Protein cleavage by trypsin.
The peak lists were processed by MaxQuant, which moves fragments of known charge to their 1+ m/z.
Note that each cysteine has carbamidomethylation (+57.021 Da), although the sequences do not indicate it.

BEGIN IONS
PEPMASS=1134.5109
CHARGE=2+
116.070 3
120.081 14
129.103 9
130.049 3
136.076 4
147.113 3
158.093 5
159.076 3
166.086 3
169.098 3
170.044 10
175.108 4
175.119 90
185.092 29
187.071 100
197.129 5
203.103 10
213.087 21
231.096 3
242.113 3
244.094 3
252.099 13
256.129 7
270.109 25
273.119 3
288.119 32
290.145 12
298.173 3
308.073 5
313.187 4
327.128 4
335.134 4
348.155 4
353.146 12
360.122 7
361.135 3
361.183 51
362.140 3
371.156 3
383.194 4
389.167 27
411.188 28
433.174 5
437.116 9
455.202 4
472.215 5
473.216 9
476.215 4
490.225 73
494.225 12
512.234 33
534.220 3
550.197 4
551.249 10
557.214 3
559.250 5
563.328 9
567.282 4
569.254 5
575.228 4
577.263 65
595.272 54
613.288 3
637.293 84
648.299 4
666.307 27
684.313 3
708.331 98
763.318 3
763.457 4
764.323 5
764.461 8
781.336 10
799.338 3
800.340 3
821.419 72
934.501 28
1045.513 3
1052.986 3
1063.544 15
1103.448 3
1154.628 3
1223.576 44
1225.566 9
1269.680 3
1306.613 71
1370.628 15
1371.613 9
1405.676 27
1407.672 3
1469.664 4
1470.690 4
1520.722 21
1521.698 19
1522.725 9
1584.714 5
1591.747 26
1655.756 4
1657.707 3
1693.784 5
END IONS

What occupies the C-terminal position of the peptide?
That is arginine (R).

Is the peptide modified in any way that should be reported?
Yes; cyclisation to pyroglutamate on the N-terminus and oxidation on M10.

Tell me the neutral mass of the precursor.
Neutral mass = 2 × (m/z − 1.00728) = 2267.007 Da.

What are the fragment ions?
{"y1 +R": 175.119, "y2 +D": 290.145, "y3 +A": 361.183, "y4 +E": 490.225, "y5 +F": 637.293, "y6 +A": 708.331, "y7 +L": 821.419, "y8 +I": 934.501, "y9 +E": 1063.544, "y10 +C": 1223.576, "y12 +VM[+15.9949]": 1469.664, "y13 +D": 1584.714, "y14 +A": 1655.756, "b4": 411.188, "b5 +T": 512.234, "b6 +T": 613.288, "b7 +A": 684.313, "b8 +D": 799.338, "y1-NH3": 158.093, "y2-NH3": 273.119, "y4-H2O": 472.215, "y11-CH4SO": 1306.613, "y12-CH4SO": 1405.676, "y14-CH4SO": 1591.747, "b5-H2O": 494.225, "b6-H2O": 595.272, "b7-H2O": 666.307, "b8-H2O": 781.336, "a2": 197.129, "a4": 383.194, "internal-GE-CO": 159.076, "internal-TT-CO": 175.108, "internal-TT-H2O": 185.092, "internal-GE": 187.071, "internal-TT": 203.103, "internal-ET-H2O": 213.087, "internal-ET": 231.096, "internal-GET-H2O": 270.109, "internal-GET": 288.119, "internal-M[+15.9949]C": 308.073, "internal-AFE": 348.155, "internal-DVM[+15.9949]": 362.140, "internal-GETT": 389.167, "internal-ADVM[+15.9949]": 433.174, "internal-M[+15.9949]CE": 437.116, "internal-M[+15.9949]CEI": 550.197, "immonium F": 120.081, "b8 M+1": 800.340}

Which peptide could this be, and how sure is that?
1. [-17.0265]-QIGETTADVM[+15.9949]CEILAFEADR	near certain, 99%

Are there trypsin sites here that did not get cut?
Missed cleavages: none.